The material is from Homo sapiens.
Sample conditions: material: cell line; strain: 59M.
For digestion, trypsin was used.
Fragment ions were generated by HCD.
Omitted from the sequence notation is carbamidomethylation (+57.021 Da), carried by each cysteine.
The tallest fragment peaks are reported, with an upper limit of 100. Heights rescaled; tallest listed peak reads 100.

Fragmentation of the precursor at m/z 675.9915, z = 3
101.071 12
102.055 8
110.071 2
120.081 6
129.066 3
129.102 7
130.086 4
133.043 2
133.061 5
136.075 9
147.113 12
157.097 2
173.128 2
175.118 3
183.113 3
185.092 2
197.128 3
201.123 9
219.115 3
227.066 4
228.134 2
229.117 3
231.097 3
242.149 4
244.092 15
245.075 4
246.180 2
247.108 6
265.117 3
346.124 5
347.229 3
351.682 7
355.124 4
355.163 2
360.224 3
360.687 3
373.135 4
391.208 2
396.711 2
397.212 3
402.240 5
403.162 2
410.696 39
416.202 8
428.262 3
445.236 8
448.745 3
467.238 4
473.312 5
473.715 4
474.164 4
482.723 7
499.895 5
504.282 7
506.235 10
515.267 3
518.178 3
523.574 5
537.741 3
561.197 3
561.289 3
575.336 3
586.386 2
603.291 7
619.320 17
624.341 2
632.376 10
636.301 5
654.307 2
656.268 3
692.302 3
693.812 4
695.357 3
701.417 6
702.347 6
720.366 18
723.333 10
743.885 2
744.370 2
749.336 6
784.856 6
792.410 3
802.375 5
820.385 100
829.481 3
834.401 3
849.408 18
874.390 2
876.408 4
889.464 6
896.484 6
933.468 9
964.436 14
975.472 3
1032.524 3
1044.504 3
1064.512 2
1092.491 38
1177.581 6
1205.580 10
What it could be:
1) RYADLTEDQLPSCESLK as its M+1 isotope (probable)
PTMs: only the fixed ones; Formula: C85H137N23O32S; Share of listed intensity explained: 71%; Bond coverage: 12 of 16; Source protein: Phosphoglycerate mutase 1 (PGAM1, P18669); Position in protein: 141-157; Species: Homo sapiens; Observed mass: 2024.953 Da (M+1 peak); Order not fixed by the main ion series: R1-A3, C13-E14, S15-L16
Fragment assignments: [(147.113, "y1"), (347.229, "y3"), (636.301, "y5"), (723.333, "y6"), (820.385, "y7"), (410.696, "y7^2"), (933.468, "y8"), (467.238, "y8^2"), (391.208, "b3"), (506.235, "b4"), (619.320, "b5"), (720.366, "b6"), (360.687, "b6^2"), (849.408, "b7"), (964.436, "b8"), (482.723, "b8^2"), (1092.491, "b9"), (1205.580, "b10"), (603.291, "b10^2"), (129.102, "y1-H2O"), (130.086, "y1-NH3"), (802.375, "y7-H2O"), (1044.504, "y9-NH3"), (351.682, "b6-H2O^2"), (416.202, "b7-H2O^2"), (473.715, "b8-H2O^2"), (537.741, "b9-H2O^2"), (874.390, "b15-H2O^2"), (1177.581, "a10"), (157.097, "PS-CO internal"), (173.128, "SL-CO internal"), (183.113, "SL-H2O internal"), (185.092, "PS internal"), (201.123, "SL internal"), (227.066, "ED-H2O internal"), (229.117, "DL internal"), (231.097, "TE internal"), (242.149, "QL internal"), (244.092, "DQ internal"), (245.075, "ED internal"), (346.124, "TED internal"), (355.124, "EDQ-H2O internal"), (373.135, "EDQ internal"), (474.164, "PSCE internal"), (561.197, "PSCES internal"), (101.071, "imm(Q)"), (102.055, "imm(E)"), (133.043, "imm(C(cam))"), (136.075, "imm(Y)")]